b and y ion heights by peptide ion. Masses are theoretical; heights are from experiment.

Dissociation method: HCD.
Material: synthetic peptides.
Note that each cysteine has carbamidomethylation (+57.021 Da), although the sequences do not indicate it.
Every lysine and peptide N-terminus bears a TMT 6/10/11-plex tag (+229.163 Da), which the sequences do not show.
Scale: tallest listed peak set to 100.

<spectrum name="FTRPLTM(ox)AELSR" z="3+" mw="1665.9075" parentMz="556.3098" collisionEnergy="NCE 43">
<productMz>1292.687 1290.683 703.389 575.315 546.807 504.278 478.286 473.290 377.239 375.235 366.224 317.697 262.151 175.119</productMz>
<int>4 3 4 39 4 18 30 9 46 43 5 31 14 100</int>
<ann>"b_9+" "y_11+" "b_10++" "y_5+" "b_7++" "y_4+" "b_2+" "b_6++" "b_1+" "y_3+" "b_4++" "b_3++" "y_2+" "y_1+"</ann>
</spectrum>

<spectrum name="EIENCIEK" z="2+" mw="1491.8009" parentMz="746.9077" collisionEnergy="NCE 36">
<productMz>1134.603 1117.540 1021.519 988.497 892.476 875.413 778.433 715.382 618.402 601.339 505.318 472.297 376.276 359.213</productMz>
<int>34 29 33 22 39 38 24 28 23 48 46 43 72 100</int>
<ann>"y_7+" "b_7+" "y_6+" "b_6+" "y_5+" "b_5+" "y_4+" "b_4+" "y_3+" "b_3+" "y_2+" "b_2+" "y_1+" "b_1+"</ann>
</spectrum>

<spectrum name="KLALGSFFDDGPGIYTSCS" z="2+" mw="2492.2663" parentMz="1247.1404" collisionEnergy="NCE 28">
<productMz>1877.057 1609.899 1552.878 1437.851 1322.824 1318.526 1194.619 1175.755 1114.604 1071.088 1056.430 1028.687 1020.564 941.655 941.403 939.032 884.633 884.382 882.490 853.980 805.453 776.942 771.549 719.429 700.512 617.224 587.428 454.160 353.113 266.081</productMz>
<int>4 7 30 16 10 3 14 9 11 34 11 7 59 5 53 100 14 21 56 4 13 38 10 14 8 25 9 7 8 11</int>
<ann>"b_14+" "b_11+" "b_10+" "b_9+" "b_8+" "y_12+" "b_18++" "b_7+" "b_17++" "b_16++" "y_10+" "b_6+" "b_15++" "b_5+" "y_9+" "b_14++" "b_4+" "y_8+" "b_13++" "b_12++" "b_11++" "b_10++" "b_3+" "b_9++" "b_2+" "y_5+" "b_1+" "y_4+" "y_3+" "y_2+"</ann>
</spectrum>

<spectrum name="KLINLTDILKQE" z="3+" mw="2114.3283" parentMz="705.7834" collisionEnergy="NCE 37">
<productMz>1528.915 1482.966 1415.831 1369.882 1302.747 1256.798 1188.704 1141.771 1075.620 1040.723 974.572 927.639 920.616 859.545 813.596 746.461 741.987 685.445 633.377 628.903 587.428 571.389 520.865 464.323 407.302 350.760 294.218 276.119 148.060</productMz>
<int>2 2 2 2 7 7 4 2 14 3 13 7 1 16 4 24 9 22 30 100 7 12 21 60 32 32 12 3 1</int>
<ann>"y_11+" "b_9+" "y_10+" "b_8+" "y_9+" "b_7+" "y_8+" "b_6+" "y_7+" "b_5+" "y_6+" "b_4+" "b_10++" "y_5+" "b_3+" "y_4+" "b_9++" "b_8++" "y_3+" "b_7++" "b_1+" "b_6++" "b_5++" "b_4++" "b_3++" "b_2++" "b_1++" "y_2+" "y_1+"</ann>
</spectrum>

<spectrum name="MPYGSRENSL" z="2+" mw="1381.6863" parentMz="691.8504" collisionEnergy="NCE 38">
<productMz>1022.490 925.437 765.380 762.374 705.353 678.348 626.303 621.327 618.321 582.787 525.766 461.244 458.263 361.211 219.134 132.102</productMz>
<int>100 8 9 9 2 11 7 14 2 6 4 9 3 87 7 2</int>
<ann>"y_9+" "y_8+" "b_5+" "y_7+" "y_6+" "b_4+" "b_9++" "b_3+" "y_5+" "b_8++" "b_7++" "b_6++" "b_2+" "b_1+" "y_2+" "y_1+"</ann>
</spectrum>

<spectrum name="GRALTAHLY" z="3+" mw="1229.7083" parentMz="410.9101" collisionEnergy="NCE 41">
<productMz>799.499 728.462 627.414 514.330 468.782 443.293 432.224 400.253 364.734 314.211 295.165 287.192 257.669 222.150 182.081</productMz>
<int>58 71 11 7 11 15 3 63 100 14 5 7 13 20 30</int>
<ann>"b_6+" "b_5+" "b_4+" "b_3+" "b_7++" "b_2+" "y_3+" "b_6++" "b_5++" "b_4++" "y_2+" "b_1+" "b_3++" "b_2++" "y_1+"</ann>
</spectrum>

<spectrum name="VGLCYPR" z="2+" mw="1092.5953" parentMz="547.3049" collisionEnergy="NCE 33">
<productMz>822.438 765.371 708.350 659.375 595.266 499.344 435.235 386.260 329.239 272.172 175.119</productMz>
<int>92 96 9 100 15 43 11 21 53 29 32</int>
<ann>"b_5+" "y_6+" "y_5+" "b_4+" "y_4+" "b_3+" "y_3+" "b_2+" "b_1+" "y_2+" "y_1+"</ann>
</spectrum>

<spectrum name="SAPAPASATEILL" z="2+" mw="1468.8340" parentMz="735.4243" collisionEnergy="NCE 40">
<productMz>1112.578 983.536 882.488 811.451 724.419 556.329 485.292 388.239 317.202 245.186</productMz>
<int>6 3 6 9 26 100 3 14 3 3</int>
<ann>"b_10+" "b_9+" "b_8+" "b_7+" "b_6+" "b_4+" "b_3+" "b_2+" "b_1+" "y_2+"</ann>
</spectrum>

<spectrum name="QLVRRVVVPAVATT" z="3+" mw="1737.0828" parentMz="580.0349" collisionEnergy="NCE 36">
<productMz>810.020 759.496 723.977 674.443 638.924 590.398 570.381 540.864 491.330 471.313 441.795 358.229 292.150 221.113 120.066</productMz>
<int>3 35 61 100 9 13 1 6 2 1 4 3 1 40 33</int>
<ann>"b_13++" "b_12++" "b_11++" "b_10++" "b_9++" "b_8++" "b_3+" "b_7++" "b_6++" "b_2+" "b_5++" "b_1+" "y_3+" "y_2+" "y_1+"</ann>
</spectrum>

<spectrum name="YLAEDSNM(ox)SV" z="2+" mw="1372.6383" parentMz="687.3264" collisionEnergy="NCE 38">
<productMz>1022.499 908.456 821.424 706.397 577.355 506.318 393.234 352.154 205.118 118.086</productMz>
<int>47 51 100 51 80 64 37 6 20 6</int>
<ann>"b_7+" "b_6+" "b_5+" "b_4+" "b_3+" "b_2+" "b_1+" "y_3+" "y_2+" "y_1+"</ann>
</spectrum>

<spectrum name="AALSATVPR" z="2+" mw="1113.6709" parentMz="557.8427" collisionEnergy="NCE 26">
<productMz>940.567 843.514 814.478 744.445 743.441 643.398 630.357 572.361 543.325 485.328 472.288 372.244 371.240 301.207 272.172 175.119</productMz>
<int>11 100 67 67 32 18 47 15 15 29 7 38 8 55 44 31</int>
<ann>"b_8+" "b_7+" "y_8+" "b_6+" "y_7+" "b_5+" "y_6+" "b_4+" "y_5+" "b_3+" "y_4+" "b_2+" "y_3+" "b_1+" "y_2+" "y_1+"</ann>
</spectrum>

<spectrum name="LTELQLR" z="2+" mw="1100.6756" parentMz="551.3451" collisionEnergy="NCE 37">
<productMz>927.571 814.487 759.436 686.429 573.345 529.346 444.302 416.262 343.254 288.203 175.119</productMz>
<int>26 79 48 66 100 55 13 4 25 10 76</int>
<ann>"b_6+" "b_5+" "y_6+" "b_4+" "b_3+" "y_4+" "b_2+" "y_3+" "b_1+" "y_2+" "y_1+"</ann>
</spectrum>

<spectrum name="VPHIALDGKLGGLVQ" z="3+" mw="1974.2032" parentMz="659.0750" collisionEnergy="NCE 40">
<productMz>1299.783 1228.746 1115.662 1000.635 975.582 865.540 808.998 780.487 747.471 695.435 676.434 563.350 516.806 488.295 430.781 426.291 374.239 338.721 329.239 282.179 246.145 147.076</productMz>
<int>2 2 2 4 2 1 7 1 3 3 4 83 3 6 4 23 38 33 69 100 10 28</int>
<ann>"y_11+" "y_10+" "y_9+" "y_8+" "b_7+" "b_13++" "b_12++" "b_11++" "b_5+" "b_9++" "b_4+" "b_3+" "b_8++" "b_7++" "b_6++" "b_2+" "b_5++" "b_4++" "b_1+" "b_3++" "y_2+" "y_1+"</ann>
</spectrum>

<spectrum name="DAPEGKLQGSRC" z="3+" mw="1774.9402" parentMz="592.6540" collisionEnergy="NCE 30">
<productMz>716.382 680.864 649.379 642.330 585.350 567.816 539.305 528.808 416.234 345.197 179.048</productMz>
<int>31 15 15 8 15 38 100 15 8 23 15</int>
<ann>"y_11++" "y_10++" "b_8++" "b_4+" "b_7++" "y_8++" "y_7++" "b_6++" "b_2+" "b_1+" "y_1+"</ann>
</spectrum>